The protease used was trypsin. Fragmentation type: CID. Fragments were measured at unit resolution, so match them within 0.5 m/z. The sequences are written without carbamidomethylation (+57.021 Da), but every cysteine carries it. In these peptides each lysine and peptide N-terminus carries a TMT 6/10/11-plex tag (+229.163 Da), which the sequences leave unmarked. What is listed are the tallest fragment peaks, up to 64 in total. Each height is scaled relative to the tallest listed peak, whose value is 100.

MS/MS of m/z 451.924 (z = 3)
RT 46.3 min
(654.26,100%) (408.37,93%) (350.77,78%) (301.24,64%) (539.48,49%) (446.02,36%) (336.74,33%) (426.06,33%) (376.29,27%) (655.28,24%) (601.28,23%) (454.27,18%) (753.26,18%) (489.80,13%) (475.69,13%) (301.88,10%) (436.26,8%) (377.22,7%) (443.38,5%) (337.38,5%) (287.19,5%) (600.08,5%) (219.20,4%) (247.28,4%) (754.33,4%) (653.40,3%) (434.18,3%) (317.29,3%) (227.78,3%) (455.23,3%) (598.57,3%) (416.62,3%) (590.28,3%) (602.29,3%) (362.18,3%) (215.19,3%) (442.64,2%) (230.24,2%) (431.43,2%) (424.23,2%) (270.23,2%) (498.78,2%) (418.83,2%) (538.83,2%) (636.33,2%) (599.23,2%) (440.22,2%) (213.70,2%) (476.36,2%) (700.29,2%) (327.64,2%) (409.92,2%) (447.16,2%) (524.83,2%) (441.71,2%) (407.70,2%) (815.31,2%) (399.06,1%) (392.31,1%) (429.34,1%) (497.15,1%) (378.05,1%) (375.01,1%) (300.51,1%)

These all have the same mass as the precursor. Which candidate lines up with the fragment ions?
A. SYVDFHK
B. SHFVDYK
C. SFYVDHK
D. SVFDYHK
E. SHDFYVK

It is B, SHFVDYK. Matches among the b and y ions: 3 for A, 16 for B, 4 for C, 4 for D and 7 for E.

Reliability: 99%
Explained peaks: y1+ +K at 376.29, y2+ +Y at 539.48, y3+ +D at 654.26, y4+ +V at 753.26, b1+ +S at 317.29, b2+ +H at 454.27, b3+ +F at 601.28, b3++ at 301.24, b4++ +V at 350.77, b5++ +D at 408.37, b6++ +Y at 489.80, y3-H2O+ at 636.33, b2-H2O+ at 436.26, a2+ at 426.06, precursor-H2O+++ at 446.02, b2+ M+1 at 455.23, b3+ M+1 at 602.29, y3+ M+1 at 655.28, y4+ M+1 at 754.33